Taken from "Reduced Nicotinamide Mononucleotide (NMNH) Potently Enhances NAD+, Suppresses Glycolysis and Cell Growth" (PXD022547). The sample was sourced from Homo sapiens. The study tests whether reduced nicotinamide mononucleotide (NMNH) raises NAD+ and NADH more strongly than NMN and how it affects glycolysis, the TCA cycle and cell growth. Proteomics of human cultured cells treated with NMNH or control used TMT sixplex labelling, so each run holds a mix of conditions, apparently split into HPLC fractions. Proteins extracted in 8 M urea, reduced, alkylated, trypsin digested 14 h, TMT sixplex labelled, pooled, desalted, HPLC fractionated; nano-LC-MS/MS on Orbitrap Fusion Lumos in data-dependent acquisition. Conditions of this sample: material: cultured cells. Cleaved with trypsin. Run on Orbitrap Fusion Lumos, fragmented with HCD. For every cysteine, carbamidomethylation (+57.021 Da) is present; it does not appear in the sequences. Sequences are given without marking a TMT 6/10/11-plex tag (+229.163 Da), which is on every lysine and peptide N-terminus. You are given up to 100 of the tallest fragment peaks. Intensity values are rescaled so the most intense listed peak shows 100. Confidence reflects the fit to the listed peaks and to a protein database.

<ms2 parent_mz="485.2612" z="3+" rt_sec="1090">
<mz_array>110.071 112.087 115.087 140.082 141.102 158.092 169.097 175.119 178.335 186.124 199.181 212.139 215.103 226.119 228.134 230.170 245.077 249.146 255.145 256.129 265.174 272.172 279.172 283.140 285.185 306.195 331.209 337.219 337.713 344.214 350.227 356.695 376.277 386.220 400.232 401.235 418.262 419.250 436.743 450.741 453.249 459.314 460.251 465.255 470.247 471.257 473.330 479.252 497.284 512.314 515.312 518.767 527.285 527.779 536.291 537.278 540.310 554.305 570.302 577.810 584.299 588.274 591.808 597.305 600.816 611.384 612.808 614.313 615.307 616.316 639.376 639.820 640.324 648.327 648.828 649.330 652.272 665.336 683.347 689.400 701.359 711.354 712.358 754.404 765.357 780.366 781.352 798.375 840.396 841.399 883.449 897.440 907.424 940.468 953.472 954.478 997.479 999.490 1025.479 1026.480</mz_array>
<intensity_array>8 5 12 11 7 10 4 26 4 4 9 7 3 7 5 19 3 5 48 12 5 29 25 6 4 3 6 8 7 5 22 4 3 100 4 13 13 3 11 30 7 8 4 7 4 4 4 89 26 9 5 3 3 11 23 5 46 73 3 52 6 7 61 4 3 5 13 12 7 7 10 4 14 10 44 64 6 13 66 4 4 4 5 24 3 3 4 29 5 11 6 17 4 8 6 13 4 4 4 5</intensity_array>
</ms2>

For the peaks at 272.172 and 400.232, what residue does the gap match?
The interval measures 128.060 and matches glutamine (Q), residue mass 128.059.

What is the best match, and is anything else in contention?
GGGRVDEGPQPR [confident]

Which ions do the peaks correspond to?
112.087 = imm R-NH3; 158.092 = y1-NH3; 175.119 = y1; 215.103 = internal VD; 226.119 = internal PQ; 230.170 = cleaved tag; 245.077 = internal DE; 249.146 = y4(2+); 255.145 = y2-NH3; 272.172 = y2; 279.172 = b4(2+); 283.140 = internal GPQ; 344.214 = b2; 386.220 = b6(2+); 400.232 = y3; 401.235 = b3; 450.741 = b7(2+); 470.247 = b8-H2O(2+); 479.252 = b8(2+); 497.284 = y4; 527.779 = b9(2+); 537.278 = y5-NH3; 540.310 = b4-NH3; 554.305 = y5; 584.299 = y11(2+); 591.808 = b10(2+); 639.376 = b5-NH3; 665.336 = y6-H2O; 683.347 = y6; 754.404 = b6-NH3; 780.366 = y7-H2O; 781.352 = y7-NH3; 798.375 = y7; 883.449 = b7-NH3; 897.440 = y8; 940.468 = b8-NH3

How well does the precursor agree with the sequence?
The expected m/z is 485.2618, making the error -1.3 ppm.